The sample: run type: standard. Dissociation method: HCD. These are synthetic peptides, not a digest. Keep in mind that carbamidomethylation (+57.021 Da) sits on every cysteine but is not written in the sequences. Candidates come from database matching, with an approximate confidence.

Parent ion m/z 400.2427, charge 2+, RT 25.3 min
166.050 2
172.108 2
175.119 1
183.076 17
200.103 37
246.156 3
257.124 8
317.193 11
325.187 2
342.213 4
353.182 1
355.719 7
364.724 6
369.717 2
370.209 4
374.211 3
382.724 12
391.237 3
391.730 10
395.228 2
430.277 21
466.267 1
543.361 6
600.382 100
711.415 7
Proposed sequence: AQGLLAAR
Estimated confidence: high
Other possibilities: none close
Mods: none
Precursor mass error: -0.4 ppm
Bonds covered: 7 of 7
Measured neutral mass: 798.471 Da
Peaks accounted for:
166.050 2 unassigned
172.108 2 a(2)
175.119 1 y(1)
183.076 17 b(2)-NH3
200.103 37 b(2)
246.156 3 y(2)
257.124 8 b(3)
317.193 11 y(3)
325.187 2 unassigned
342.213 4 a(4)
353.182 1 b(4)-NH3
355.719 7 unassigned
364.724 6 y(7)++
369.717 2 unassigned
370.209 4 b(4)
374.211 3 unassigned
382.724 12 unassigned
391.237 3 parent-H2O++
391.730 10 parent-NH3++
395.228 2 unassigned
430.277 21 y(4)
466.267 1 b(5)-NH3
543.361 6 y(5)
600.382 100 y(6)
711.415 7 y(7)-NH3